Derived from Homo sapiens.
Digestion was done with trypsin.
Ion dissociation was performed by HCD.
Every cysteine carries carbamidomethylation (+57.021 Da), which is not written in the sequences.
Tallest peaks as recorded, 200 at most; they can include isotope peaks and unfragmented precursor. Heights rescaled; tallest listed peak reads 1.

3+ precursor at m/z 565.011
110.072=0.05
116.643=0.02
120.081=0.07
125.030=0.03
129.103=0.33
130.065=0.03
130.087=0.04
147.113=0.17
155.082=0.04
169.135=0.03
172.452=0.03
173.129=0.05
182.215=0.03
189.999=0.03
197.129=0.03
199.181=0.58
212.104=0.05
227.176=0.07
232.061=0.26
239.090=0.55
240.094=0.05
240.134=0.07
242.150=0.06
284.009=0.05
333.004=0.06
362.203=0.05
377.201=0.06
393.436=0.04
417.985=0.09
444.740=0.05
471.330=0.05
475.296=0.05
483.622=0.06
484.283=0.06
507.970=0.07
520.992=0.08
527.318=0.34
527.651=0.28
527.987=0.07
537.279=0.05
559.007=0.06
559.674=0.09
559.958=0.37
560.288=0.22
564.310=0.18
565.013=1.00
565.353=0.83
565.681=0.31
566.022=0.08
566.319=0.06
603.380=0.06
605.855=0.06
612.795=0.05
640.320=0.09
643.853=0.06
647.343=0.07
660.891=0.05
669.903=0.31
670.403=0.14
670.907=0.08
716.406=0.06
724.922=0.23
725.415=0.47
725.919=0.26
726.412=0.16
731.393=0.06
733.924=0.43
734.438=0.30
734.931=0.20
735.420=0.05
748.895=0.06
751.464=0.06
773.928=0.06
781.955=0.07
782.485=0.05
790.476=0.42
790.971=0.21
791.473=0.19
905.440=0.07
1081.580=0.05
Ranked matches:
1. ILQKQGFKFKLNTK - near certain, 99%
Elemental formula: C80H133N21O19 | Share of listed intensity explained: 52% | Backbone bonds with an ion: 8 of 13 | Source protein: Dihydrolipoyl dehydrogenase, mitochondrial (DLD, P09622) | Organism: Homo sapiens | Neutral mass: 1692.011 Da | Order not fixed by the main ion series: Q5-F9, N12-T13
Explained peaks: 147.11 is y1 +K; 362.20 is y3 +NT; 475.30 is y4 +L; 603.38 is y5 +K; 605.86 is y10++; 669.90 is y11++ +K; 733.92 is y12++ +Q; 790.48 is y13++ +L; 527.32 is y13+++; 227.18 is b2 +IL; 129.10 is y1-H2O; 130.09 is y1-NH3; 660.89 is y11-H2O++; 724.92 is y12-H2O++; 725.42 is y12-NH3++; 781.96 is y13-NH3++; 199.18 is a2; 559.01 is prec-H2O+++; 565.01 is prec+++; 242.15 is int(LQ); 120.08 is imm. F; 527.65 is y13+++ 13C; 527.99 is y13+++ 13C2; 670.40 is y11++ 13C; 670.91 is y11++ 13C2; 725.92 is y12-NH3++ 13C; 790.97 is y13++ 13C; 791.47 is y13++ 13C2